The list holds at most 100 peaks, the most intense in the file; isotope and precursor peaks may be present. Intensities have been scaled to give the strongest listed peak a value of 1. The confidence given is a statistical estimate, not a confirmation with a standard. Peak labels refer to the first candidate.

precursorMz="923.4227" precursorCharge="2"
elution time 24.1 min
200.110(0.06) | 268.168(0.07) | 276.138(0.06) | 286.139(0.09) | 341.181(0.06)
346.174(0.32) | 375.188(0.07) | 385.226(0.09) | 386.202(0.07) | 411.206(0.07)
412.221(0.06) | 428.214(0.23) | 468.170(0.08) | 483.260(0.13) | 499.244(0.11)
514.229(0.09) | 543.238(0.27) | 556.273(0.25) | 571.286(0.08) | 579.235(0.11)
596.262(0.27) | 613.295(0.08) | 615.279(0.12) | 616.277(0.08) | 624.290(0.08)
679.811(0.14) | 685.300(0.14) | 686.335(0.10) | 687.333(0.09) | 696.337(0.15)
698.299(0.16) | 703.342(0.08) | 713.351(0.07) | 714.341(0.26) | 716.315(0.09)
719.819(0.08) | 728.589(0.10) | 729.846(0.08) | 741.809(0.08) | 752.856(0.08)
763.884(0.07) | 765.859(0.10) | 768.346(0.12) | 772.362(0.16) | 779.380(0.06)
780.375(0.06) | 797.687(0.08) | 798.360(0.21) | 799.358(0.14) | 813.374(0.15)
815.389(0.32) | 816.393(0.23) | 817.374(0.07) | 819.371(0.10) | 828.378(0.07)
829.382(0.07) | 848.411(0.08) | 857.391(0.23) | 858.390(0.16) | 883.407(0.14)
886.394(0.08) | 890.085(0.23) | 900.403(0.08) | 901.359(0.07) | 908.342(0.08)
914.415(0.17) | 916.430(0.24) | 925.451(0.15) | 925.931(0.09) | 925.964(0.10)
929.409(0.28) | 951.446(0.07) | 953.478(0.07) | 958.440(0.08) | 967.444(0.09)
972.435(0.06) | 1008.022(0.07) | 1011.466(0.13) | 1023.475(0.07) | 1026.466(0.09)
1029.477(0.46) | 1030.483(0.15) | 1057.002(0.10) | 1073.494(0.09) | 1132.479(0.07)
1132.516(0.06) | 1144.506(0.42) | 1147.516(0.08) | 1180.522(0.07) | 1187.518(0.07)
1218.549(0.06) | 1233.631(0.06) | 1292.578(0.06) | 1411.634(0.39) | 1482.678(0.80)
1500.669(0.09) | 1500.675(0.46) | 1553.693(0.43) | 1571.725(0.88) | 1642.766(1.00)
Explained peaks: 346.174 y5 | 817.374 y10 | 916.430 y11 | 1132.516 y13 | 428.214 b4 | 556.273 b5 | 613.295 b6 | 714.341 b7 | 815.389 b8 | 1029.477 b10 | 1144.506 b11 | 1500.675 b15 | 1571.725 b16 | 1642.766 b17 | 596.262 b6-17 | 696.337 b7-18 | 798.360 b8-17 | 1011.466 b10-18 | 1411.634 b14-18 | 1482.678 b15-18 | 1553.693 b16-18 | 914.415 parent-18^2+ | 286.139 internal SPT | 341.181 internal PTAA | 412.221 internal PTAAA | 483.260 internal PTAAAA | 799.358 b8-17 isotope | 816.393 b8 isotope | 1030.483 b10 isotope
Shortlist:
1) VDVNQGTTDVDSPTAAAAGG [0.98]
Elemental formula: C74H120N22O33; Mass error: -4.3 ppm; Backbone bonds with an ion: 11 of 19; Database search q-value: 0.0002; Source protein: TonB-dependent receptor (CCNA_00210, A0A0H3C4Q2); Residues: 142-161; Organism: Caulobacter vibrioides; Measured neutral mass: 1844.831 Da; Termini: one end was not made by the enzyme; Residues the ladder does not order: V1-N4, S12-A15, A18-G20

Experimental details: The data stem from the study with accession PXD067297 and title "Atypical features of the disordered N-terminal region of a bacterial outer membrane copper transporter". Sample: Caulobacter vibrioides NA1000. Sample conditions: strain: NA1000; medium: PYE. The proteins underwent trypsin digestion. Note that the instrument was timsTOF Pro.